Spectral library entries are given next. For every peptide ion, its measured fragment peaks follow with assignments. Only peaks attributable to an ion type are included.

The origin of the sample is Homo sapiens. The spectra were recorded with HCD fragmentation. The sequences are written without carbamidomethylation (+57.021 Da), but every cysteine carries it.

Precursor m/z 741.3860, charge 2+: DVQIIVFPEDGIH
110.0717	5	immonium H
120.0812	7	immonium F
156.0771	12	y_1
187.1080	34	a_2
199.1808	4	int(II-CO)
214.1554	6	int(QI-CO)
215.1030	30	b_2
227.1027	3	int(PE)
227.1758	3	int(II)
228.1350	6	int(VQ)
242.1503	7	int(QI)
325.1516	5	b_3-H2O
326.1833	13	y_3
341.2191	3	int(VQI)
342.1294	6	int(PED)
343.1617	100	b_3
355.2356	4	int(QII)
428.2501	7	a_4
441.2097	9	y_4
454.3040	3	int(VQII)
456.2459	75	b_4
512.2363	8	int(PEDGI)
541.3352	3	a_5
551.3179	4	b_5-H2O
569.3300	29	b_5
570.2523	3	y_5
625.3317	3	y_11-H2O++
649.2958	3	y_6-H2O
667.3055	62	y_6
668.4016	10	b_6
796.3625	6	y_7-H2O
814.3739	56	y_7
913.4427	50	y_8
1026.5267	33	y_9
1139.6129	10	y_10
Match probability: 99%

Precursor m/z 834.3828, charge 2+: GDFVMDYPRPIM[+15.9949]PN
120.0808	100	immonium F
133.0610	6	y_1
136.0754	8	immonium Y
213.0866	11	y_2-NH3
219.1491	10	int(FV-CO)
230.1133	85	y_2
247.1447	6	int(FV)
292.1290	6	a_3
320.1239	67	b_3
346.1428	4	int(VMD)
358.1789	6	int(PIM[+15.9949])
359.1392	4	y_3-H2O
377.1495	8	y_3
391.1977	12	a_4
419.1914	17	b_4
522.2346	4	a_5
550.2305	4	b_5
587.2827	4	y_5
611.3307	6	int(PRPIM[+15.9949])
743.3859	4	y_6
776.4412	20	y_7-CH4SO
802.3818	5	precursor-CH4SO++
823.4127	7	y_7-NH3
828.3209	3	b_7
840.4391	57	y_7
939.5038	14	y_8-CH4SO
1003.5031	27	y_8
1054.5278	13	y_9-CH4SO
1081.4792	9	b_9
1101.4919	4	y_9-NH3
1118.5297	30	y_9
1185.5692	20	y_10-CH4SO
1232.5408	5	y_10-NH3
1249.5706	35	y_10
1291.6016	6	b_11
1348.6407	7	y_11
1374.6589	11	b_12-CH4SO
1438.6501	24	b_12
Match probability: 99%

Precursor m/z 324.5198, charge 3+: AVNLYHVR
110.0720	6	immonium H
136.0762	11	immonium Y
143.1184	97	a_2
171.1133	16	b_2
175.1195	18	y_1
200.1400	64	int(NL-CO)
206.1274	3	y_3++
214.1194	11	int(VN)
228.1351	14	int(NL)
237.1353	2	int(HV)
249.1606	5	int(LY-CO)
257.1616	2	a_3
274.1881	15	y_2
277.1559	1	int(LY)
285.1568	2	b_3
287.6583	5	y_4++
301.1295	6	int(YH)
327.2045	2	int(VNL)
344.2022	5	y_5++
391.1994	6	int(NLY)
392.7101	5	y_6-NH3++
400.1992	2	int(YHV)
401.2243	10	y_6++
411.2474	51	y_3
450.7570	3	y_7++
528.2563	2	int(NLYH)
557.2878	3	y_4-NH3
574.3115	100	y_4
687.3948	14	y_5
801.4399	3	y_6
Match probability: 99%